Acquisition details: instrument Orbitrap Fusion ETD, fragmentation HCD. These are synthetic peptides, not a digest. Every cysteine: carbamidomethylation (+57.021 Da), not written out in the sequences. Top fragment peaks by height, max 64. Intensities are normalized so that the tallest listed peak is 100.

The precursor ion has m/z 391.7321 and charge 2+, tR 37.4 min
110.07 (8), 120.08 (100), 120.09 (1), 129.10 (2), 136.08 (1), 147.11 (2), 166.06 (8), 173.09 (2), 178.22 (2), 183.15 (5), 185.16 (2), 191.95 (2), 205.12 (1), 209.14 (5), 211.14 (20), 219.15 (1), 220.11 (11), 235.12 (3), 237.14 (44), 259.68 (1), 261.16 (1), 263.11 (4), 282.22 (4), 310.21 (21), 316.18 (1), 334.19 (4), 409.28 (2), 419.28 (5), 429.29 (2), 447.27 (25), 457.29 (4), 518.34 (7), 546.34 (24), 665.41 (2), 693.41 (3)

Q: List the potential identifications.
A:
#1 VHPLVFA: almost certain

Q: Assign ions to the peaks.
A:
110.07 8 imm(H)
120.08 100 imm(F)
120.09 1 unassigned
129.10 2 unassigned
136.08 1 unassigned
147.11 2 unassigned
166.06 8 unassigned
173.09 2 unassigned
178.22 2 unassigned
183.15 5 internal-PL-CO
185.16 2 unassigned
191.95 2 unassigned
205.12 1 unassigned
209.14 5 a2
211.14 20 internal-PL
219.15 1 unassigned
220.11 11 unassigned
235.12 3 internal-HP
237.14 44 b2
259.68 1 unassigned
261.16 1 unassigned
263.11 4 unassigned
282.22 4 unassigned
310.21 21 internal-PLV
316.18 1 b3-H2O
334.19 4 b3
409.28 2 unassigned
419.28 5 a4
429.29 2 unassigned
447.27 25 b4
457.29 4 internal-PLVF
518.34 7 a5
546.34 24 b5
665.41 2 a6
693.41 3 b6

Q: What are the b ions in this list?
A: b2, b3, b4, b5 and b6.